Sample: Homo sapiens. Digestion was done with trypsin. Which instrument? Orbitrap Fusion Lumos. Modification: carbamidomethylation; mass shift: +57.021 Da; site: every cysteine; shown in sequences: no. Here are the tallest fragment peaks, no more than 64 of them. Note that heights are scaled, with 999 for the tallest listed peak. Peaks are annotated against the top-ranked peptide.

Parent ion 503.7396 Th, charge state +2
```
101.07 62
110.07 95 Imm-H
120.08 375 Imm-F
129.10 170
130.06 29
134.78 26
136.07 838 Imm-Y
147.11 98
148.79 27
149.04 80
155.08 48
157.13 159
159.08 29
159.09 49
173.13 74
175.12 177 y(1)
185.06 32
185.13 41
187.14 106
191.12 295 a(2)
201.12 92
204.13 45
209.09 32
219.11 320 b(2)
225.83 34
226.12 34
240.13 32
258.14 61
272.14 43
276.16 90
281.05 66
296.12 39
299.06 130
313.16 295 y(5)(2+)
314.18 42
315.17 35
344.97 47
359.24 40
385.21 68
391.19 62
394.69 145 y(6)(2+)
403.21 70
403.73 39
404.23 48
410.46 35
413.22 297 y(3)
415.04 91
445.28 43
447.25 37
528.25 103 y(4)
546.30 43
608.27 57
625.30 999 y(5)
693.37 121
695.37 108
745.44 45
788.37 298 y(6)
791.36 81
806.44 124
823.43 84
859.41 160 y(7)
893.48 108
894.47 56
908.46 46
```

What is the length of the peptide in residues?
Residue count: 8.

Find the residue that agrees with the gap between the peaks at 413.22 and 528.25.
The step is 115.03; aspartate (D) has residue mass 115.03 and matches it.

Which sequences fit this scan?
- FAYPDTHR: 0.99

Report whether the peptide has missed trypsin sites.
The peptide contains none.

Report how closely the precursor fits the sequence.
Error in ppm: -2.2 (calculated m/z 503.7407).